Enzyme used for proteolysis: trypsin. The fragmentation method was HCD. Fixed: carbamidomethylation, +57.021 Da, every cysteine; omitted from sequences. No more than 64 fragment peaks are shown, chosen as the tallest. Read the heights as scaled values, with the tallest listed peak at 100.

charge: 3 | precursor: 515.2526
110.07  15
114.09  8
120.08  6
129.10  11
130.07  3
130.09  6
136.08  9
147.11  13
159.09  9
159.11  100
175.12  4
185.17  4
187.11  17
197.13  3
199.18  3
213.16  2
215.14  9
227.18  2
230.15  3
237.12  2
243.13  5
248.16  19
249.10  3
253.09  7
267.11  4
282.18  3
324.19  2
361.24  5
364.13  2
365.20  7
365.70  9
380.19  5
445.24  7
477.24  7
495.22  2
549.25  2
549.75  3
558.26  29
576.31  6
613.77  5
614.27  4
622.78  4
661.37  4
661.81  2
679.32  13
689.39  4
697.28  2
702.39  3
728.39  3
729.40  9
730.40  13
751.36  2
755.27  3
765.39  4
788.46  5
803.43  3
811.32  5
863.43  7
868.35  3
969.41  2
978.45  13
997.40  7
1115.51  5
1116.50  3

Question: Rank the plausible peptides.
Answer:
- SVIEHDSDNWITK (confident, 99%)

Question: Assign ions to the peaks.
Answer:
mz,ion
110.07,H immonium
129.10,y1-H2O
130.09,y1-NH3
147.11,y1
159.09,W immonium
159.11,a2
185.17,internal-VI-CO
187.11,b2
197.13,internal-IT-H2O
213.16,internal-VI
215.14,internal-IT
230.15,y2-H2O
243.13,internal-IE
248.16,y2
249.10,internal-EH-H2O
253.09,internal-HD
267.11,internal-EH
282.18,b3-H2O
361.24,y3
380.19,internal-IEH
495.22,internal-IEHD
549.25,y9-H2O++
549.75,y9-NH3++
558.26,y9++
613.77,y10-H2O++
614.27,y10-NH3++
622.78,y10++
661.37,y5
679.32,y11++
863.43,y7
978.45,y8
1115.51,y9

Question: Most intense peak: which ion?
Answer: The ion observed at m/z 159.11 is a2. It represents the first 2 residues (SV), charge 1+, minus CO.

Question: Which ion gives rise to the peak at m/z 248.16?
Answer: Identity of m/z 248.16: y2 - the last 2 residues (TK), charge 1+.